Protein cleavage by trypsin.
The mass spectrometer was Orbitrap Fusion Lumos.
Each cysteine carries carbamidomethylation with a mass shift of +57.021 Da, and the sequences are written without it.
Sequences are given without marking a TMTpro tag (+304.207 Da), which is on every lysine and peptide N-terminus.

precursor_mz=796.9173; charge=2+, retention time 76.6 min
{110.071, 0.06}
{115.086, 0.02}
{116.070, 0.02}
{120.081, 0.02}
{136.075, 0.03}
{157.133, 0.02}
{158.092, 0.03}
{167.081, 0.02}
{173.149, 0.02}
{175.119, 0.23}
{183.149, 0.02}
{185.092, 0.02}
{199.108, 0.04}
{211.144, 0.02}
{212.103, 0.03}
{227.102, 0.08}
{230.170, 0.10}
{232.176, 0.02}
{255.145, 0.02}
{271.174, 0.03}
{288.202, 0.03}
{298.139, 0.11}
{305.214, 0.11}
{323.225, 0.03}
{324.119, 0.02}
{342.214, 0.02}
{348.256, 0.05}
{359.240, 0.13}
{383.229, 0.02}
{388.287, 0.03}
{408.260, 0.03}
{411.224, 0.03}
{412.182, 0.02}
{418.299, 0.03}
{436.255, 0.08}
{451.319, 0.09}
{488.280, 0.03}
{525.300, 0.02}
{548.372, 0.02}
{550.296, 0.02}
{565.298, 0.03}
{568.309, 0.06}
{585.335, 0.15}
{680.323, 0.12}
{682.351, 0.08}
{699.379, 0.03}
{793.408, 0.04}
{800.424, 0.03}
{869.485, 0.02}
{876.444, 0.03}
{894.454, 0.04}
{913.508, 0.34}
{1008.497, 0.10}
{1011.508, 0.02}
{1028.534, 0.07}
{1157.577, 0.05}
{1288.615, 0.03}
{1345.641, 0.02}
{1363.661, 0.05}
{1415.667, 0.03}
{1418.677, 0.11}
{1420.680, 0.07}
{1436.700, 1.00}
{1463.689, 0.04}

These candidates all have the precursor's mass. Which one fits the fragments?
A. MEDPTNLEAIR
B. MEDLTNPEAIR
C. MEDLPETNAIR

Option: B; peptide: MEDLTNPEAIR.

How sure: 99%
Identified fragments:
ion	m/z
y1-NH3	158.09
y1	175.12
internal-PE-CO	199.11
internal-NP	212.10
internal-PE	227.10
y2-NH3	271.17
y2	288.20
internal-PEA	298.14
intact tag	305.21
y3-NH3	342.21
y3	359.24
a1	408.26
internal-PEAI	411.22
internal-NPEA	412.18
b1	436.26
y4	488.28
b2	565.30
y5-NH3	568.31
y5	585.34
b3	680.32
y6-NH3	682.35
y6	699.38
b4	793.41
y7	800.42
b5-H2O	876.44
b5	894.45
y8	913.51
b6	1008.50
y9-NH3	1011.51
y9	1028.53
y10	1157.58